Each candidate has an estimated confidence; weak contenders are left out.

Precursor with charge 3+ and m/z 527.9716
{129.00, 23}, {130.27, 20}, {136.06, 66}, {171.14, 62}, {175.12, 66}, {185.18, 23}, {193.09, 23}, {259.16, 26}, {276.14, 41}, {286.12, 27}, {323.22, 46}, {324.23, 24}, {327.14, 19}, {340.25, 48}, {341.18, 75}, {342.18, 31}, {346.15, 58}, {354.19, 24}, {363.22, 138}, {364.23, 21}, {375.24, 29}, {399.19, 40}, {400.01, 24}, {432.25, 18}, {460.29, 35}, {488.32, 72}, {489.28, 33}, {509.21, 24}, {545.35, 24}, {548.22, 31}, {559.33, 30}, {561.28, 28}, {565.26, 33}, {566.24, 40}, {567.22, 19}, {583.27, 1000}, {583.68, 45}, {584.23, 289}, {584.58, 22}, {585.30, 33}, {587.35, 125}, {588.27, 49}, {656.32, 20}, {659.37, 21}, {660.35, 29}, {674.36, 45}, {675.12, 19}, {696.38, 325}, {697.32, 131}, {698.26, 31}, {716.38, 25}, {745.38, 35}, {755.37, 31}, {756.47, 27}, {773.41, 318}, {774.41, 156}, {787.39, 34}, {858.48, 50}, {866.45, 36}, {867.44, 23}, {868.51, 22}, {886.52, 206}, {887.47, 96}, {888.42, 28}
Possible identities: {"KFVIVEGLLGYSTR": "near certain"}
Explained intensity: 66%; Cleavages seen: 9 of 13; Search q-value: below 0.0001; Source protein: Phosphoribulokinase/uridine kinase (Tery_1845, Q114H3); Location: 103-116; Observed mass: 1580.893 Da
Annotated peaks:
immonium Y 136.06
y1 175.12
y3-NH3 346.15
y3 363.22
y3 isotope 364.23
b3 375.24
b4 488.32
y4-NH3 509.21
y5-H2O 565.26
y5-NH3 566.24
y5-NH3 isotope 567.22
y5 583.27
b5 587.35
b5 isotope 588.27
y6 696.38
y6 isotope 697.32
b6 716.38
b7 773.41
b7 isotope 774.41
y8 866.45
y8 isotope 867.44
b8 886.52
b8 isotope 887.47

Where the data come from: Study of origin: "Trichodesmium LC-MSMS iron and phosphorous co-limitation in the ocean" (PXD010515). Organism(s): Trichodesmium erythraeum IMS101. Conditions of this sample: strain: IMS101. Proteins were cut into peptides with trypsin. Instrument for these spectra: Orbitrap Fusion. Low-resolution MS/MS; allow 0.5 m/z on fragment masses.